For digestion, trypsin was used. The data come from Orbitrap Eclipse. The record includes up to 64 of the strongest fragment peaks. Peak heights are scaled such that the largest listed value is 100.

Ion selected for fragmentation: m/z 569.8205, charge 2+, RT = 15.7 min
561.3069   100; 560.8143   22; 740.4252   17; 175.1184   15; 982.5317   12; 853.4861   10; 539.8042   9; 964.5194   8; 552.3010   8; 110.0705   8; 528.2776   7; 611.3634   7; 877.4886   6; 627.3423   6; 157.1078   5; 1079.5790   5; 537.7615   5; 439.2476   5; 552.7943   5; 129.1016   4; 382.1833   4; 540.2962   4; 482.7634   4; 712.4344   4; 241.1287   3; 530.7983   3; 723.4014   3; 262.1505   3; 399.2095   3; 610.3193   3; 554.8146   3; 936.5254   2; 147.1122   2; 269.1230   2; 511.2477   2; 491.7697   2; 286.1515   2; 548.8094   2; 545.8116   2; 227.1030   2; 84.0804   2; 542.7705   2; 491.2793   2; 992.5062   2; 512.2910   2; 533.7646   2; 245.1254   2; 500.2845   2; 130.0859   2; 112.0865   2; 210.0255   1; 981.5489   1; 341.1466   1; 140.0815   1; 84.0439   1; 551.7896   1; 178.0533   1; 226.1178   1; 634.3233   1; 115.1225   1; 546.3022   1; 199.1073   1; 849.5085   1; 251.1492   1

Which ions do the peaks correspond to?
561.3069 -> precursor-NH3(2+); 560.8143 -> precursor-H2O(2+); 740.4252 -> b6; 175.1184 -> y1; 982.5317 -> y8; 853.4861 -> y7; 964.5194 -> b8; 110.0705 -> imm H; 528.2776 -> b4; 611.3634 -> y5; 877.4886 -> b7; 627.3423 -> b5; 157.1078 -> y1-H2O; 439.2476 -> b7(2+); 382.1833 -> y3-NH3; 482.7634 -> b8(2+); 712.4344 -> a6; 723.4014 -> b6-NH3; 262.1505 -> y2; 399.2095 -> y3; 610.3193 -> b5-NH3; 936.5254 -> a8; 269.1230 -> b2-NH3; 511.2477 -> b4-NH3; 491.7697 -> y8(2+); 286.1515 -> b2; 512.2910 -> y4; 245.1254 -> y2-NH3; 500.2845 -> a4; 112.0865 -> imm R-NH3; 84.0439 -> imm E-H2O; 251.1492 -> internal IH

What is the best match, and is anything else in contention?
RELEVIHSR
Confidence in the match: very strong, 99%

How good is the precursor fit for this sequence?
Compared with the calculated m/z (569.8200), the error amounts to +0.9 ppm.

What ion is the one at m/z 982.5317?
The peak at m/z 982.5317 belongs to y8, i.e. the last 8 residues (ELEVIHSR), charge 1+.

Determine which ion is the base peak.
What appears at m/z 561.3069 is precursor-NH3(2+), namely the whole peptide after loss of ammonia.

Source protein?
Chlorophyll a-b binding protein 8, chloroplastic (CAB8, P27490, Pisum sativum), residues 98 to 106 (shared; other genes: 9).